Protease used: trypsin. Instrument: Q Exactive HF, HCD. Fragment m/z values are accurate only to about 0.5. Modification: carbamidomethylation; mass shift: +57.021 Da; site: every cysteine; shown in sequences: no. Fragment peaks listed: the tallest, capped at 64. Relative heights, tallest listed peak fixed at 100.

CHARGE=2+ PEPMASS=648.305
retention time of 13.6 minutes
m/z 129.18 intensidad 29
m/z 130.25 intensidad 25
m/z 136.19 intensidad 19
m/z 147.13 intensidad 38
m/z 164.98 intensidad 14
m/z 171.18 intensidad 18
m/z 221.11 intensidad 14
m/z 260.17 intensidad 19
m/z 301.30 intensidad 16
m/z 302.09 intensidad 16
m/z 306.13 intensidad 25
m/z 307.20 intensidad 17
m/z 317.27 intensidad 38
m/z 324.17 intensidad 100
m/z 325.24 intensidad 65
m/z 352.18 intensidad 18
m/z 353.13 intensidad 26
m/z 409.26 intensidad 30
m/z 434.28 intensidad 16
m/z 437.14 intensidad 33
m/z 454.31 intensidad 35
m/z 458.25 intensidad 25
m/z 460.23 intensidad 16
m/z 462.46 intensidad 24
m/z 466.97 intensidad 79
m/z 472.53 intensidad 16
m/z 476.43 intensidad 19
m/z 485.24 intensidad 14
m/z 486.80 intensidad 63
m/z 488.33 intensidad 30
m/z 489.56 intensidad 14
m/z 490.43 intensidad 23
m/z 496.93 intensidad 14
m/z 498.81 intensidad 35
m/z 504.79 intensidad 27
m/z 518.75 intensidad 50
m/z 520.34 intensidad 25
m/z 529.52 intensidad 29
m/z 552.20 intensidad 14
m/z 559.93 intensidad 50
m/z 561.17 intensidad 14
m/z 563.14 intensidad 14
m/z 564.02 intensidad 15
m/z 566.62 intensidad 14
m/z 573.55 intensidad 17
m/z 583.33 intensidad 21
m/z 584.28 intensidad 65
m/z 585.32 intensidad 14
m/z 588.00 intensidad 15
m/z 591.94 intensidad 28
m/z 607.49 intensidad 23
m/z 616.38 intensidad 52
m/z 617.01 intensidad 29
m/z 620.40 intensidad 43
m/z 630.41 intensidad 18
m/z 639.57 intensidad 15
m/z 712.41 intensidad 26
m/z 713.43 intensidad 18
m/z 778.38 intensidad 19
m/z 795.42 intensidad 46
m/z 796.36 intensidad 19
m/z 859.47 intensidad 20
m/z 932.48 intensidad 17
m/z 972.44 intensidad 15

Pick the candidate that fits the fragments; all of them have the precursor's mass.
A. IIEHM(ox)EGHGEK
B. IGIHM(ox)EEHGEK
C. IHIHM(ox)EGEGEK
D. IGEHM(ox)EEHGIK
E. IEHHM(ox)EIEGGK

Answer: D, IGEHM(ox)EEHGIK. The number of matched b and y ions is 2 for A, 4 for B, 9 for C, 16 for D and 3 for E.

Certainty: confident
Assigned peaks: [(147.13, "y1"), (260.17, "y2"), (317.27, "y3"), (454.31, "y4"), (583.33, "y5"), (712.41, "y6"), (859.47, "y7"), (498.81, "y8++"), (591.94, "y10++"), (171.18, "b2"), (437.14, "b4"), (584.28, "b5"), (518.75, "b9++"), (129.18, "y1-H2O"), (409.26, "a4"), (639.57, "precursor-H2O++"), (585.32, "b5 isotope")]